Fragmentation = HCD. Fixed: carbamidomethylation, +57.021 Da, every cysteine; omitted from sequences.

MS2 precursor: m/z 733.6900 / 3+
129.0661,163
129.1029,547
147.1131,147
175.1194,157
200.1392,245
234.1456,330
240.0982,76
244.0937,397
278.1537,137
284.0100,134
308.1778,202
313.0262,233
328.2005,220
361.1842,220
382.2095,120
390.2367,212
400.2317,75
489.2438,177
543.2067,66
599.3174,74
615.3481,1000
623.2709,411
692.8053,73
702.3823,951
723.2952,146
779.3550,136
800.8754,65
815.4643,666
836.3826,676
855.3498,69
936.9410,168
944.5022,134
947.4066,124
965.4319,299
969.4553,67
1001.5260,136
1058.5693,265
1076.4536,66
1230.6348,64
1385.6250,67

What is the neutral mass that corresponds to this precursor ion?
Subtract 1.00728 from the m/z and multiply the result by 3: 2198.048 Da.

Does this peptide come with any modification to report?
None to report.

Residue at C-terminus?
Lysine, symbol K.

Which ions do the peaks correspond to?
147.1131: y1, 234.1456: y2, 390.2367: y4, 615.3481: y6, 308.1778: y6++, 702.3823: y7, 815.4643: y8, 944.5022: y9, 1001.5260: y10, 800.8754: y17++, 200.1392: b2, 328.2005: b3, 599.3174: b6, 969.4553: b10, 692.8053: b15++, 129.1029: y1-H2O, 244.0937: internal GEG, 382.2095: internal PQGV, 543.2067: internal PSGEGD

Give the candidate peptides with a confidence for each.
{"AKQPSSPSGEGDGGELSPQGVSK": "99%"}

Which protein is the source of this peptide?
Raftlin (RFTN1, Q14699), residues 234 to 256.